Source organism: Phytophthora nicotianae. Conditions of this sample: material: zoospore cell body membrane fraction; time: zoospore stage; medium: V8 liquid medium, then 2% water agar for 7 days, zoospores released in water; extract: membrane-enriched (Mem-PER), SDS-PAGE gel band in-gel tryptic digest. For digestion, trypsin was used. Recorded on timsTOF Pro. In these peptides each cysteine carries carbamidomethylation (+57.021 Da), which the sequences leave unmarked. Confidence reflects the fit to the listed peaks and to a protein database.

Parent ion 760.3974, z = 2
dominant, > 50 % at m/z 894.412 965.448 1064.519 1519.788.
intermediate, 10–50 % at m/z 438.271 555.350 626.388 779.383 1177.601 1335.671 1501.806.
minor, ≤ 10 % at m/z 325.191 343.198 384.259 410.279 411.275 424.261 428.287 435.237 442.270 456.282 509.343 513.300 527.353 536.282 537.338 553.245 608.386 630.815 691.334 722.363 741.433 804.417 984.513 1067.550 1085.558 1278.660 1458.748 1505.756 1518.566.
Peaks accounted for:
| m/z | ion |
|---|---|
| 325.191 | b4-H2O |
| 343.198 | b4 |
| 428.287 | a5 |
| 435.237 | y3 |
| 438.271 | b5-H2O |
| 456.282 | b5 |
| 527.353 | a6 |
| 536.282 | y4 |
| 537.338 | b6-H2O |
| 555.350 | b6 |
| 626.388 | b7 |
| 722.363 | y5 |
| 779.383 | y6 |
| 894.412 | y7 |
| 965.448 | y8 |
| 984.513 | b10 |
| 1064.519 | y9 |
| 1067.550 | b11-H2O |
| 1085.558 | b11 |
| 1177.601 | y10 |
| 1278.660 | y11 |
| 1335.671 | y12 |
| 1519.788 | precursor |
Top hit: ALGTLVAN(deam)GWTPYR
Conf.: high
Precursor mass error: -1.9 ppm | Bonds covered: 10 of 13 | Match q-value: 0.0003 | Precursor neutral mass: 1518.780 Da